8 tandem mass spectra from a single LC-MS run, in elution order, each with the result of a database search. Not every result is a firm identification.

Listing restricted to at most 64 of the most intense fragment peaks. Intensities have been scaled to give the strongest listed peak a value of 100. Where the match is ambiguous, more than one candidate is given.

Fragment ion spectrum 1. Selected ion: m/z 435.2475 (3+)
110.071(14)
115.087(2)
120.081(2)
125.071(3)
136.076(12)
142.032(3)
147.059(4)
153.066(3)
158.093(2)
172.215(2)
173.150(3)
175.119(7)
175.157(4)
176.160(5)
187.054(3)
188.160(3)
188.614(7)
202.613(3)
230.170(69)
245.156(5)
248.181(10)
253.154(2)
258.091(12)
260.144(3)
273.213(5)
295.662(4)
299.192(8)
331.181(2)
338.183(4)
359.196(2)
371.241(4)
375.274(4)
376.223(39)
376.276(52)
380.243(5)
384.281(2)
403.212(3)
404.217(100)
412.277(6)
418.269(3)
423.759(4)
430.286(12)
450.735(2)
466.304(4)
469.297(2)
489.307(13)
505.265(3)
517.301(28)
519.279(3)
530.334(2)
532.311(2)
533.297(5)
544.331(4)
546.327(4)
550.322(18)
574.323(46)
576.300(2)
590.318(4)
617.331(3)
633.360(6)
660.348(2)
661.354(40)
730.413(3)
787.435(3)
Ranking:
1. [+229.1629]-C[+71.0371]LGPT[-18.0106]C[+71.0371]K[+229.1629] | uncertain, 40%
2. another sequence or form | uncertain, 60%
Annotated peaks:
404.217	b1
230.170	cleaved tag
376.276	y1
574.323	b3
376.223	a1
517.301	b2
550.322	y2
489.307	a2
258.091	internal-T[-18.0106]C[+71.0371]
633.360	y3
533.297	y2-NH3
546.327	a3
730.413	y4
787.435	y5
532.311	y2-H2O

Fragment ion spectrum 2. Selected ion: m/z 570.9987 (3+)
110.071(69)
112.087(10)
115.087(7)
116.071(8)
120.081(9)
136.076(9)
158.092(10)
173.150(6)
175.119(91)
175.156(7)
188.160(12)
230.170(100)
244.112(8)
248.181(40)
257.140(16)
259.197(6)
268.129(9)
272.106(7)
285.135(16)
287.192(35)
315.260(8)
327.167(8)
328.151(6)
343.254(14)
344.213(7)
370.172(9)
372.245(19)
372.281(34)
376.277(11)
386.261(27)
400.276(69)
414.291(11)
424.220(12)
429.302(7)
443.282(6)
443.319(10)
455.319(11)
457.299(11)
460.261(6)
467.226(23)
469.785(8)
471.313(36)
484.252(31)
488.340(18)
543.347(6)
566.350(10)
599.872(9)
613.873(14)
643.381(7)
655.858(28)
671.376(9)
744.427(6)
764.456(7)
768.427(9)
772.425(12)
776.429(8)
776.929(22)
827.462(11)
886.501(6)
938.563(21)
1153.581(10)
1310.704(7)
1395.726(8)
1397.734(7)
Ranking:
1. [+229.1629]-GLPC[+71.0371]TPK[+229.1629]PPDR via the M+1 peak | favoured, 75%
2. another sequence or form | outside chance, 25%
Annotated peaks:
230.170	cleaved tag
175.119	y1
400.276	b2
287.192	b1
372.281	a2
484.252	y4
655.858	y9++
467.226	y4-NH3
938.563	y6
613.873	b7++
772.425	b5
827.462	internal-PC[+71.0371]TPK[+229.1629]
158.092	y1-NH3
112.087	R-NH3 immonium
370.172	y3-NH3
671.376	b4
469.785	y6++
764.456	internal-PK[+229.1629]PPD
1310.704	y9
643.381	a4
744.427	a5
259.197	a1

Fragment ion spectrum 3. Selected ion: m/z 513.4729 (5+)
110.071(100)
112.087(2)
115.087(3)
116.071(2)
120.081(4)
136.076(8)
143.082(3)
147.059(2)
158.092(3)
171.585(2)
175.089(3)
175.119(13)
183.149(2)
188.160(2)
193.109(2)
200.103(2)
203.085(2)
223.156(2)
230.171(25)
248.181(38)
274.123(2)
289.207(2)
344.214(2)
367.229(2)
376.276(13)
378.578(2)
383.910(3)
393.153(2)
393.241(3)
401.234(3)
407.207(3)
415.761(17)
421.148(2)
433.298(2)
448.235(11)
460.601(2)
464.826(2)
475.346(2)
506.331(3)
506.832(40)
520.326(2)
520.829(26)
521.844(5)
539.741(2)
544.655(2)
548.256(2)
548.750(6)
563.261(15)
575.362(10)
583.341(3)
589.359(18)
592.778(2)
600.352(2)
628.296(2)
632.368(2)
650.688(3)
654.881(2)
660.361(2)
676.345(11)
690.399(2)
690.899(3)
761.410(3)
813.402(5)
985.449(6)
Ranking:
1. TK[+229.1629]NGLSPIHMAAQGDHLDC[+71.0371]VR | favoured, 70%
2. another sequence or form | outside chance, 30%
Annotated peaks:
110.071	H immonium
230.171	cleaved tag
589.359	b9++
563.261	y4
175.119	y1
676.345	y5
448.235	y3
548.750	y9-NH3++
985.449	y8
813.402	y6
393.241	b9+++
175.089	internal-MA-CO
115.087	internal-AA-CO
143.082	internal-AA
407.207	y6++
158.092	y1-NH3
690.899	b11++ 13C
690.399	b11++
592.778	y10++
112.087	R-NH3 immonium
548.256	y9-H2O++
203.085	internal-MA
274.123	internal-C[+71.0371]V
654.881	b10++
460.601	b11+++
200.103	internal-AQ
628.296	y11++

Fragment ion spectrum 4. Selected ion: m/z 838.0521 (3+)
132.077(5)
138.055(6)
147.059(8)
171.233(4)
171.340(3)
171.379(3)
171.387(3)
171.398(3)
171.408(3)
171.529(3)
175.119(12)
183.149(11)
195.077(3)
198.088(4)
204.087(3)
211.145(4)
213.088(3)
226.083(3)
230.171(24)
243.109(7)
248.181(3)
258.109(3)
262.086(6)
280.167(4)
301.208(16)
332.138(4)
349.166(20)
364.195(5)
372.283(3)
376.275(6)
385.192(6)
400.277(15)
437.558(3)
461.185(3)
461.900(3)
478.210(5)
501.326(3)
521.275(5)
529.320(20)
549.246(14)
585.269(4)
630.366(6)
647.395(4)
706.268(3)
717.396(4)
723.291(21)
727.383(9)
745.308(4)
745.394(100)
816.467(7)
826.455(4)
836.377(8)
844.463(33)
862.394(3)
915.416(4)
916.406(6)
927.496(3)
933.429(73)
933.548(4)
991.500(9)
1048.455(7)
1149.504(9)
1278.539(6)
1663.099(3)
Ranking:
1. [+229.1629]-AVETDVM[+15.9949]NQETDPLC[+71.0371]AEC[+71.0371]R via the M+1 peak | probable, 90%
Source protein: Pseudouridylate synthase RPUSD2 (RPUSD2, Q8IZ73)
Protein positions: 485-503
Annotated peaks:
745.394	b5
933.429	y7
844.463	b6
230.171	cleaved tag
723.291	y5
529.320	b3
349.166	y2
301.208	b1
400.277	b2
549.246	y4
175.119	y1
183.149	internal-PL-CO
1149.504	y9
991.500	b7
727.383	b5-H2O
836.377	y6
1048.455	y8
816.467	a6
243.109	internal-NQ
630.366	b4
385.192	internal-PLC[+71.0371]
916.406	y7-NH3
1278.539	y10
262.086	internal-M[+15.9949]N
478.210	y3
717.396	a5
585.269	internal-PLC[+71.0371]AE
915.416	y7-H2O
332.138	y2-NH3
211.145	internal-PL
826.455	b6-H2O
706.268	y5-NH3
927.496	b7-CH4SO
213.088	internal-DP
461.185	y3-NH3
372.283	a2
258.109	internal-QE
501.326	a3

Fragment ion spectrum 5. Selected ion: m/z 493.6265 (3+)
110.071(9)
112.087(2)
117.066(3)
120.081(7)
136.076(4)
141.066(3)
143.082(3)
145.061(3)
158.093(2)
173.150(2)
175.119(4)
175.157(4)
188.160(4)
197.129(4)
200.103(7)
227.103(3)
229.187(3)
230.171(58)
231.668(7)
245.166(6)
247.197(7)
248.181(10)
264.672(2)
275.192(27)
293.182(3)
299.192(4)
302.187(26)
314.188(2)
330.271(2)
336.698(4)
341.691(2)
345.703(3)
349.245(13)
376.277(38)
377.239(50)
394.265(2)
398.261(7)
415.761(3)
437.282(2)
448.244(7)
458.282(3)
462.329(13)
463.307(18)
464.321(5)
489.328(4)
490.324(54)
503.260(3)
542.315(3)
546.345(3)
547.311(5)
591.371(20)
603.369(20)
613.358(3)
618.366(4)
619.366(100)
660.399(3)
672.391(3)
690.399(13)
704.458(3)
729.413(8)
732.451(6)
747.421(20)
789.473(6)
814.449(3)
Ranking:
1. (+229.16)-FIEIGSGT(-18.01)SK(+229.16) | probable, 85%
2. another sequence or form | outside chance, 15%
Mods: a TMT 6/10/11-plex tag on the N-terminus, dehydration on T8 and a TMT 6/10/11-plex tag on K10
Formula: C62[13C]8H113N13[15N]2O19
Explained intensity: 74%
Cleavages seen: 9 of 9
Source protein: RISC-loading complex subunit TARBP2 (TARBP2, Q15633)
Protein positions: 201-210
Stretches of unproven order: none
Annotated peaks:
619.366	b3
230.171	cleaved tag
490.324	b2
377.239	b1
376.277	y1
302.187	y4++
747.421	y6
603.369	y4
591.371	a3
463.307	y2
690.399	y5
462.329	a2
349.245	a1
729.413	y6-H2O
120.081	F immonium
732.451	b4
789.473	b5
336.698	y5-H2O++
145.061	internal-GS
345.703	y5++
704.458	a4
117.066	internal-GS-CO
546.345	y3
141.066	internal-GT(-18.01)
293.182	y4-H2O++
672.391	y5-H2O
264.672	y3-H2O++

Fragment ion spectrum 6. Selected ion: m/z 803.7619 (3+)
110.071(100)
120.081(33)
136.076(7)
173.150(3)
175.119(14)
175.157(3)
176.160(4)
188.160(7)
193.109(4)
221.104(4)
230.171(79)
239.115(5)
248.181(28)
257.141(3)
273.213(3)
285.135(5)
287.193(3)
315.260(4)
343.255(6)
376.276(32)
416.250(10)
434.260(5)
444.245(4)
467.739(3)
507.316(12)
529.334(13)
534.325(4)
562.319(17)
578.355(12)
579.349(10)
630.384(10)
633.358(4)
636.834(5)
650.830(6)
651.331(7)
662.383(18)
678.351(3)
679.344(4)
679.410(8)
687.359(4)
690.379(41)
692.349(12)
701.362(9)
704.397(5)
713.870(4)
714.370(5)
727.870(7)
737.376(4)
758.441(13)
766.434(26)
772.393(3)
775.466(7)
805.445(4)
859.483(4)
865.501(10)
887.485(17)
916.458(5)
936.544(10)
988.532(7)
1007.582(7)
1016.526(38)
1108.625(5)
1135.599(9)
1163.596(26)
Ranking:
1. (+229.16)-WLTQEEFHTAAVSTAMK(+229.16) via the M+1 peak | secure, 99%
Mods: a TMT 6/10/11-plex tag on the N-terminus and a TMT 6/10/11-plex tag on K17
Formula: C103[13C]8H172N24[15N]2O31S
Explained intensity: 67%
Cleavages seen: 15 of 16
Source protein: Adenine DNA glycosylase (MUTYH, Q9UIF7)
Protein positions: 472-488
Stretches of unproven order: S13-T14
Annotated peaks:
110.071	H immonium
230.171	cleaved tag
1016.526	b6
120.081	F immonium
376.276	y1
766.434	y5
1163.596	b7
887.485	b5
529.334	b2
758.441	b4
507.316	y2
692.349	b9-H2O++
578.355	y3
936.544	y7
865.501	y6
630.384	b3
416.250	b1
1135.599	a7
701.362	b9++
727.870	b10-H2O++
1007.582	y8
988.532	a6
651.331	b8++ 13C
650.830	b8++
1108.625	y9
239.115	internal-HT
285.135	internal-FH
221.104	internal-HT-H2O
257.141	internal-FH-CO
772.393	b11++

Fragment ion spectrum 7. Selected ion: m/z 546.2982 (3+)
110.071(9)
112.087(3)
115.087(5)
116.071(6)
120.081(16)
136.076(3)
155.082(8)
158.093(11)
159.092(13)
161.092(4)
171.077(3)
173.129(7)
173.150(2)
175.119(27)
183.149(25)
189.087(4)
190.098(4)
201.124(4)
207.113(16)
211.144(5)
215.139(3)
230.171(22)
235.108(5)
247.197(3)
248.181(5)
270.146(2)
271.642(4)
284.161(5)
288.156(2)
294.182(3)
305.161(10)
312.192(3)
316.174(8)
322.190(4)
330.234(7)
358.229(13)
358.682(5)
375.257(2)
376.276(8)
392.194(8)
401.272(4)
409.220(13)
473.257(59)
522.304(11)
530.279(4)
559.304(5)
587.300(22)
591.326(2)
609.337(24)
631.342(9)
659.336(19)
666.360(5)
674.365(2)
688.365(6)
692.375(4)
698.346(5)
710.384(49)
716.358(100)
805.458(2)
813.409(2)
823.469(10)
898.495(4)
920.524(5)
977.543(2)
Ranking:
1. (+229.16)-QDWGPITSISFR via the M+1 peak | secure, 99%
Mods: a TMT 6/10/11-plex tag on the N-terminus
Formula: C72[13C]4H115N18[15N]O21
Explained intensity: 83%
Cleavages seen: 11 of 11
Source protein: WD repeat-containing protein 36 (WDR36, Q8NI36)
Protein positions: 231-242
Stretches of unproven order: none
Annotated peaks:
716.358	b4
473.257	b2
710.384	y6
175.119	y1
183.149	internal-PI-CO
609.337	y5
230.171	cleaved tag
659.336	b3
120.081	F immonium
207.113	internal-SF-CO
159.092	W immonium
358.229	b1
409.220	y3
158.093	y1-NH3
522.304	y4
823.469	y7
305.161	y2-NH3
631.342	a3
155.082	internal-GP
392.194	y3-NH3
173.129	internal-SI-CO
330.234	a1
688.365	a4
920.524	y8
235.108	internal-SF
211.144	internal-PI
698.346	b4-H2O
692.375	y6-H2O
201.124	internal-SI
189.087	internal-TS
322.190	y2
161.092	internal-TS-CO
171.077	internal-TS-H2O
215.139	internal-IT
112.087	R-NH3 immonium
312.192	internal-PIT
294.182	internal-PIT-H2O
591.326	y5-H2O
805.458	y7-H2O
813.409	b5
977.543	y9
288.156	internal-SIS
270.146	internal-SIS-H2O

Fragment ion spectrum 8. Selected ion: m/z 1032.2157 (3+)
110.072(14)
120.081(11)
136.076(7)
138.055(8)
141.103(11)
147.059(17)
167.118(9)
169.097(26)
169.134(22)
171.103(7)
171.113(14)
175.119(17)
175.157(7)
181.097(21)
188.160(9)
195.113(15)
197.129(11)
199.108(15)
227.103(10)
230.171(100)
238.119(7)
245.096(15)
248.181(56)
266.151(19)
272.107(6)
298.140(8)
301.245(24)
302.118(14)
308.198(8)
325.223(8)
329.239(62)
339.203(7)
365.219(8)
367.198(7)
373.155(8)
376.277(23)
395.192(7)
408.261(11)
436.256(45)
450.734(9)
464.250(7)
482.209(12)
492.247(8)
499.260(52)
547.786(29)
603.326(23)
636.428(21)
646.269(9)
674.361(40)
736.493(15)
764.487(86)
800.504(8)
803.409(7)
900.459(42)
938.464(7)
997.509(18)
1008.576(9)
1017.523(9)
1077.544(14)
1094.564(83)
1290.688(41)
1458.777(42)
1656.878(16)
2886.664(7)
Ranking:
1. [+229.1629]-VPPLQPM[+15.9949]GPTC[+71.0371]PTPAPVPPPEAPSPFR via the M+1 peak | probable, 90%
Source protein: Proline-, glutamic acid- and leucine-rich protein 1 (PELP1, Q8IZL8)
Protein positions: 635-661
Annotated peaks:
230.171	cleaved tag
764.487	b5
1094.564	y10
329.239	b1
499.260	y9++
436.256	internal-PPLQ
1458.777	y14
900.459	y8
1290.688	y12
674.361	y6
547.786	y10++
169.097	internal-PA
301.245	a1
603.326	y5
169.134	internal-PV-CO
636.428	b4
181.097	internal-PT-H2O
266.151	internal-PAP
997.509	y9
175.119	y1
1656.878	y16
736.493	a5
199.108	internal-PT
195.113	internal-PP
245.096	internal-PM[+15.9949]
1077.544	y10-NH3
302.118	internal-PM[+15.9949]G
171.113	internal-PT-CO
120.081	F immonium
141.103	internal-PA-CO
197.129	internal-PV
227.103	internal-PE
450.734	y8++
167.118	internal-PP-CO
1008.576	b7
298.140	internal-PEA
308.198	internal-PPL
492.247	internal-PPPEA
373.155	internal-QPM[+15.9949]
365.219	internal-PAPV
339.203	internal-PLQ
367.198	internal-PTPA
395.192	internal-PPEA
464.250	internal-PTPAP
803.409	y7
272.107	internal-C[+71.0371]P

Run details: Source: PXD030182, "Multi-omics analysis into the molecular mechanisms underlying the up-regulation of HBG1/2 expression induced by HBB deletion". Taxonomy: Homo sapiens. The sample was digested using trypsin. Spectra were acquired by HCD fragmentation; the instrument was LTQ Orbitrap.